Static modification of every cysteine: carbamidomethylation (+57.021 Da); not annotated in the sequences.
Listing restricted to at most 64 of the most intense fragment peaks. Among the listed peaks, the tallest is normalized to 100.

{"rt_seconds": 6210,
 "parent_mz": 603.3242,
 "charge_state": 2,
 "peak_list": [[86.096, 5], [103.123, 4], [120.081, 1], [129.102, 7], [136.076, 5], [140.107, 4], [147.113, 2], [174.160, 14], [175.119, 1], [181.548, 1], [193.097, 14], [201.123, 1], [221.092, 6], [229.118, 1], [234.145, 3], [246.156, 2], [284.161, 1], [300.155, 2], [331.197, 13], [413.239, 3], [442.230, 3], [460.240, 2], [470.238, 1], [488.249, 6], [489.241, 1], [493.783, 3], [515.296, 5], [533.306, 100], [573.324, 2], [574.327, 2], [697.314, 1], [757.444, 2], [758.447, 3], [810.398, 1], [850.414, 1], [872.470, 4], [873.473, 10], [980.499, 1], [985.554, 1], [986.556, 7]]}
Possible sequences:
  GYLDK[+56.0262]LEPSK (90%)
PTMs: propionylation on K5
Explained intensity: 29%
Bonds covered: 8 of 9
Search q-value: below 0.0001
Protein match: ATP synthase F(1) complex subunit alpha, mitochondrial (ATP5F1A, P25705)
Taxon: Homo sapiens
Measured neutral mass: 1204.634 Da
Residues the ladder does not order: G1-Y2
Labelled peaks: y1+ 147.113; y2+ 234.145; y3+ 331.197; y4+ 460.240; y5+ 573.324; y6+ 757.444; y7+ 872.470; y8+ 985.554; b2+ 221.092; y1-H2O+ 129.102; y4-H2O+ 442.230; a2+ 193.097; int(LDK[+56.0262]) 413.239; immonium L/I 86.096; immonium Y 136.076

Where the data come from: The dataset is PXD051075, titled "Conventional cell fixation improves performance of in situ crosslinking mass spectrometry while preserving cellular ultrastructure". Species in the dataset: Escherichia coli and Homo sapiens. Conditions of this sample: strain: A549; material: cells; treatment: 4% formaldehyde fixation; dose: 1 mM labeling reagent; time: 30 min labeling; medium: Ham's F-12K with 10% FBS. The proteins had been digested by trypsin. MS/MS on Orbitrap Eclipse, fragmentation by HCD.